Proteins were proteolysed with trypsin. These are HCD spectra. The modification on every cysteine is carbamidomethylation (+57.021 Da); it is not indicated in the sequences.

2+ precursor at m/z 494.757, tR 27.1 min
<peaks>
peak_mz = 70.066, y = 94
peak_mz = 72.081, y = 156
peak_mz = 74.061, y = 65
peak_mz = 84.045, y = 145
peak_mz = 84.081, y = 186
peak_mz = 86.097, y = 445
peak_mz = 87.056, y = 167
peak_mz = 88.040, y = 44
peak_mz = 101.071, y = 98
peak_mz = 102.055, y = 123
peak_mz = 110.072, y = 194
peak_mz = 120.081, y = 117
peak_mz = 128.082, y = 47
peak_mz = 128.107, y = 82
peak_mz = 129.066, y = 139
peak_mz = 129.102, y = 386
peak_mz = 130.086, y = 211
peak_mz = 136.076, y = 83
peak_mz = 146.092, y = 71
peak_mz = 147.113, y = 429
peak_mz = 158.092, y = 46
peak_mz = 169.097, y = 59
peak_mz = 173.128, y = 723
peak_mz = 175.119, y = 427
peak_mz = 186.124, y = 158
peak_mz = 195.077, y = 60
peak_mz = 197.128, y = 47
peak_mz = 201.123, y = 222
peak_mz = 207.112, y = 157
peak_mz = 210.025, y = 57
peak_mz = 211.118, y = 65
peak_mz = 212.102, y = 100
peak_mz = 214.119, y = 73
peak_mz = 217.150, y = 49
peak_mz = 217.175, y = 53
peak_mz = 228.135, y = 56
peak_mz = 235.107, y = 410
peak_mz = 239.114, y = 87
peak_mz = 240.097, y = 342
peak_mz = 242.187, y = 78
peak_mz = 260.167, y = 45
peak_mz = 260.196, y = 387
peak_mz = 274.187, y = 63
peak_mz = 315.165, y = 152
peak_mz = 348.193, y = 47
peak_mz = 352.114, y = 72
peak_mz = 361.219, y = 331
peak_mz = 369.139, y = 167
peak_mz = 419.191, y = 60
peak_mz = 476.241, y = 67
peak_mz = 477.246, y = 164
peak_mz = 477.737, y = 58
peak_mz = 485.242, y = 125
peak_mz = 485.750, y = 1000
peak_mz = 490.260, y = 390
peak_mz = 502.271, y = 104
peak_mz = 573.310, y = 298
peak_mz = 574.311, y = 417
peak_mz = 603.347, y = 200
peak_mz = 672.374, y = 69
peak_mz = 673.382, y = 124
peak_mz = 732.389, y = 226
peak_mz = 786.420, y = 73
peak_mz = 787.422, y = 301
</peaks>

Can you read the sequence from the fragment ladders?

Precursor record: m/z 494.757 | charge 2+ | neutral mass 987.499 Da.

y series (read from the C-terminus; start 19.018, water plus a proton):
y1 175.119: +156.101 = R
y2 274.187: +99.068 = V
y3 361.219: +87.032 = S
y4 490.260: +129.041 = E
y5 603.347: +113.087 = L/I
y6 732.389: +129.042 = E
Step from the final y ion to the whole peptide (MH+): 256.12 = a mass that would fit Q + Q

What the steps support is {256.12}ELESVR; they leave the rest open. L is written for L/I.

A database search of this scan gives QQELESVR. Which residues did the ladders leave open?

The gap of 256.12 is QQ, calculated 256.117.
Total: 987.499 Da calculated, 987.499 Da from the precursor.

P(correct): 99%
Peak identities: 175.119: y1 +R, 274.187: y2 +V, 361.219: y3 +S, 490.260: y4 +E, 603.347: y5 +L, 732.389: y6 +E, 158.092: y1-NH3, 239.114: b2-H2O, 240.097: b2-NH3, 369.139: b3-NH3, 101.071: a1, 485.750: precursor-H2O(2+), 72.081: immonium V, 84.045: immonium E-H2O, 86.097: immonium L/I, 102.055: immonium E